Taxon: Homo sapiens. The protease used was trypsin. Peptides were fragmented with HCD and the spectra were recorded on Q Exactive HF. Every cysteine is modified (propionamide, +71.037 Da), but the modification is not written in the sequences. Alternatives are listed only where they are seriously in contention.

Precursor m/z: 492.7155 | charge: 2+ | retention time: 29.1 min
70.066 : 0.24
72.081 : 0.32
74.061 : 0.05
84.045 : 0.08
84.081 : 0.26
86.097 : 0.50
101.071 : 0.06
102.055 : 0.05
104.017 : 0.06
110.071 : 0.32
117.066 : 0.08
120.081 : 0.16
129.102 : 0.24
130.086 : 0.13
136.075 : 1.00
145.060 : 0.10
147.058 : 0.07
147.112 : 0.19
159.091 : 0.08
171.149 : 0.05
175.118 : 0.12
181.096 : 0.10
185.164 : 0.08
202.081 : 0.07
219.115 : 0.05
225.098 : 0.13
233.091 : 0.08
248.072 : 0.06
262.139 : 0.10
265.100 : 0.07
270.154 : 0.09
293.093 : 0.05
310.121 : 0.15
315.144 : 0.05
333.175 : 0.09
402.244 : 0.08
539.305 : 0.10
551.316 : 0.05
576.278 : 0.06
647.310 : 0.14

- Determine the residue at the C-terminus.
  It is lysine (K).

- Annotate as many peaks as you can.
  y1 +K 147.112 | y2 +D 262.139 | y3 +A 333.175 | y5 +GW 576.278 | y6 +A 647.310 | y1-H2O 129.102 | y1-NH3 130.086 | a2 310.121 | int(AGW) 315.144 | immonium K-NH3 84.081 | immonium Y 136.075 | immonium W 159.091

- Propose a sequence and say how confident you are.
  YCAGWADK
Certainty: very strong, 99%
Could also be: none

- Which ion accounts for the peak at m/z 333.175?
  m/z 333.175 = y3; the last 3 residues (ADK), charge 1+.

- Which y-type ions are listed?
  y1, y2, y3, y5 and y6.